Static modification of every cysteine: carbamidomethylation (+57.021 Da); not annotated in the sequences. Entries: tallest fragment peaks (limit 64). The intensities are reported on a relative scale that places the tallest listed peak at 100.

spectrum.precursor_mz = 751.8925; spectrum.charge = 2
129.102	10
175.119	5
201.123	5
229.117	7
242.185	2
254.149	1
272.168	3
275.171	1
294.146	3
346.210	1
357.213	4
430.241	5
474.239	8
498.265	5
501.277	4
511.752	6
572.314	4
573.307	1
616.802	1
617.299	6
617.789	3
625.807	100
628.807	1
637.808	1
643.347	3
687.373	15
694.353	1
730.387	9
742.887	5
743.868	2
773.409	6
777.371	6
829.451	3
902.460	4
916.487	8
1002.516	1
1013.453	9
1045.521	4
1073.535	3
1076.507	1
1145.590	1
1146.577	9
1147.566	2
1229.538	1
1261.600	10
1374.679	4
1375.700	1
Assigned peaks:
| m/z | ion |
|---|---|
| 1261.600 | y13 |
| 1146.577 | y12 |
| 730.387 | y8 |
| 916.487 | y10 |
| 773.409 | b7 |
| 742.887 | precursor-H2O++ |
| 175.119 | y1 |
| 357.213 | b3 |
| 501.277 | y5 |
| 572.314 | y6 |
| 1374.679 | y14 |
| 1045.521 | y11 |
| 643.347 | y7 |
| 829.451 | y9 |
| 242.185 | b2 |
| 1002.516 | b10 |
ID: KLN[+0.9840]TESVSAAPSAAR, high
Modifications: deamidation on N3
Molecular formula: C62H107N19O24
Monoisotopic mass: 1501.7736 Da
Matched intensity: 28%
Bonds covered: 11 of 14
Neutral mass: 1501.770 Da

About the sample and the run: Sample organism: Homo sapiens. Enzyme used for proteolysis: trypsin. Fragmentation: HCD.